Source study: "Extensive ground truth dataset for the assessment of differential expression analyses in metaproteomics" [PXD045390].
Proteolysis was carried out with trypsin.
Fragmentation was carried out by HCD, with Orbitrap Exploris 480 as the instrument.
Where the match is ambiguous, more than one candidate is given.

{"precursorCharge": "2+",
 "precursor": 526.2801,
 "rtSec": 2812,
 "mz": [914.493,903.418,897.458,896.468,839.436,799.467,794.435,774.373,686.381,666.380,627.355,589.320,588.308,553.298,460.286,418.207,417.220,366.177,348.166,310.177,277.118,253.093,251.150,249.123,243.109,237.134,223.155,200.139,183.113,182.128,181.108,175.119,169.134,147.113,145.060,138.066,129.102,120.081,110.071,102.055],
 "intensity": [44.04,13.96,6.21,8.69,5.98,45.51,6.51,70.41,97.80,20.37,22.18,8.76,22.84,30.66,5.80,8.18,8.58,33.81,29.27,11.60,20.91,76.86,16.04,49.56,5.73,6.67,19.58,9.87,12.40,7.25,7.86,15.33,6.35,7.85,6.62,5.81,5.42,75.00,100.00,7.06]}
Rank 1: HDIPETLAR - secure, 99%
Modified residues: none
Molecular formula: C45H74N14O15
Intensity explained: 48%
Neutral mass: 1050.546 Da
Residues the ladder does not order: P4-E5, T6-A8
Fragment assignments: 102.055 is immonium E; 110.071 is immonium H; 175.119 is y1; 253.093 is b2; 348.166 is b3-H2O; 366.177 is b3; 460.286 is y4; 686.381 is y6; 799.467 is y7; 897.458 is y8-NH3; 914.493 is y8
Probable second peptide in the scan: FEGEGLNER (2+, m/z 525.75): 277.118 is b2; 418.207 is y3; 588.308 is y5; 774.373 is y7; 903.418 is y8